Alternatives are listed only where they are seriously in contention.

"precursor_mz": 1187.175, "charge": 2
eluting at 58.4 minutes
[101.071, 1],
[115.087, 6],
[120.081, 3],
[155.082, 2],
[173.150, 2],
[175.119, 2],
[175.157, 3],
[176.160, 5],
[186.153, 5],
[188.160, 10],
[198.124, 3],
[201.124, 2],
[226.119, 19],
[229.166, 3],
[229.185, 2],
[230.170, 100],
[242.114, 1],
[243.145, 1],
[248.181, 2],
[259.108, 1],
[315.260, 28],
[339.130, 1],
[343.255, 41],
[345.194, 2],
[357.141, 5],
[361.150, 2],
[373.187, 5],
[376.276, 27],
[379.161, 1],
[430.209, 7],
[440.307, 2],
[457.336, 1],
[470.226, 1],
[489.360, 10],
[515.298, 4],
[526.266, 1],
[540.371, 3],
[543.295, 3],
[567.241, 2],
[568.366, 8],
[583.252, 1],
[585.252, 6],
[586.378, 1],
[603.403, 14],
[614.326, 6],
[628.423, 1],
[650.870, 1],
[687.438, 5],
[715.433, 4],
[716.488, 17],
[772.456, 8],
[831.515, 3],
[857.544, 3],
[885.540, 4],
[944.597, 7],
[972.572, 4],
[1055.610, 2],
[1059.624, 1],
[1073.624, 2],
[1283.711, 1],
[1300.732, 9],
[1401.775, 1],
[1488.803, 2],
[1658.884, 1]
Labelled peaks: 101.071 -> imm Q; 120.081 -> imm F; 155.082 -> PG internal; 198.124 -> PQ-CO internal; 201.124 -> IS internal; 226.119 -> PQ internal; 230.170 -> intact tag; 242.114 -> PGS internal; 315.260 -> a1; 343.255 -> b1; 357.141 -> PGSD internal; 373.187 -> PQF internal; 376.276 -> y1; 430.209 -> PQFG internal; 440.307 -> b2; 470.226 -> PGSDL internal; 489.360 -> y2; 540.371 -> a3; 543.295 -> PQFGI internal; 568.366 -> b3; 585.252 -> PGSDLD internal; 586.378 -> y3-NH3; 603.403 -> y3; 650.870 -> y10++; 687.438 -> a4; 715.433 -> b4; 716.488 -> y4; 772.456 -> b5; 831.515 -> y5; 857.544 -> a6; 885.540 -> b6; 944.597 -> y6; 972.572 -> b7; 1055.610 -> b8-H2O; 1059.624 -> y7; 1073.624 -> b8; 1283.711 -> y10-NH3; 1300.732 -> y10; 1401.775 -> y11; 1488.803 -> y12
Putative peptide: (tmt)-LPQFGISTPGSDLDINIK(tmt) [near certain]
Mods: a TMT 6/10/11-plex tag on the N-terminus and a TMT 6/10/11-plex tag on K18
Formula: C102[13C]8H179N23[15N]2O32
Calculated mass: 2372.3357 Da
Intensity explained: 84%
Bonds covered: 15 of 17
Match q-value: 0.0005
Source protein: AHNAK nucleoprotein (Ahnak, E9Q616)
Position in protein: 5188-5205
Observed mass: 2372.335 Da
Order not shown by the fragments: P9-S11

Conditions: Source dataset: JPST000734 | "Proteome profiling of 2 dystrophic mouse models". Taxonomy: Mus musculus. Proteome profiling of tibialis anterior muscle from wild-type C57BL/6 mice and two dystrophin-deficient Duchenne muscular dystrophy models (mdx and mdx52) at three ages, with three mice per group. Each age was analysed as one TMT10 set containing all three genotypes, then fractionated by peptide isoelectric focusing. Sample conditions: strain: C57BL/6 background; material: tibialis anterior muscle; health: mixed: healthy and Duchenne muscular dystrophy models; time: 16 weeks of age; multiplexed genotypes: wild type, mdx, mdx52 (3 mice each); fraction: IEF fraction 34. Digest: trypsin. Measured on Q Exactive (HCD).